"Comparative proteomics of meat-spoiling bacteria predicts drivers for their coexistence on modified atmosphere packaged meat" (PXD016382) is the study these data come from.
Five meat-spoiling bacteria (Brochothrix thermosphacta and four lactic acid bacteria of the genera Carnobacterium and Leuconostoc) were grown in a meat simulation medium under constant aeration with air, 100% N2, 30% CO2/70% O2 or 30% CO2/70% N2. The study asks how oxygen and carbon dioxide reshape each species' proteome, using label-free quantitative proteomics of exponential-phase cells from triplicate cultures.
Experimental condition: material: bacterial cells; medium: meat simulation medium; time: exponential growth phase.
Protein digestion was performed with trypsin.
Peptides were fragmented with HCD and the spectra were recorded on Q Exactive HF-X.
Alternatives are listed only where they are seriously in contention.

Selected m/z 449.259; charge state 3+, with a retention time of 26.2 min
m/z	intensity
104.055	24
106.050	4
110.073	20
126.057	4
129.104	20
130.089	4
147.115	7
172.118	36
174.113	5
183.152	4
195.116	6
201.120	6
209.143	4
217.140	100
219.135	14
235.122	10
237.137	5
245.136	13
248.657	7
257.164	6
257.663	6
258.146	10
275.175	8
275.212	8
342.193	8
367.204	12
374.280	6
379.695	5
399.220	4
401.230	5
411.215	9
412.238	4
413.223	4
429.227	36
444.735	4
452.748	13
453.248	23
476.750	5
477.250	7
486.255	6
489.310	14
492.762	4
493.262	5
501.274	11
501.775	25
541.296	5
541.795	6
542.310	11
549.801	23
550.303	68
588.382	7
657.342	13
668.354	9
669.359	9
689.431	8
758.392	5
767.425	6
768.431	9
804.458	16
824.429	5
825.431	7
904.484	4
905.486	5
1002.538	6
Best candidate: RGQSIDTVDVKK (prob. 0.99)
Mods: none; Elemental formula: C56H100N18O20; Calculated monoisotopic mass: 1344.7361 Da; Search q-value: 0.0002; Observed mass: 1344.755 Da
Marked peaks: 147.115 is y1; 275.212 is y2; 374.280 is y3; 489.310 is y4; 588.382 is y5; 689.431 is y6; 804.458 is y7; 342.193 is b3; 429.227 is b4; 542.310 is b5; 657.342 is b6; 758.392 is b7; 379.695 is b7++; 129.104 is y1-H2O; 130.089 is y1-NH3; 411.215 is b4-H2O; 401.230 is a4
Likely also present: MLPPHVANAHQK [z=3] - 245.136 is b2; 275.175 is y2; 412.238 is y3; 668.354 is y6; 767.425 is y7; 904.484 is y8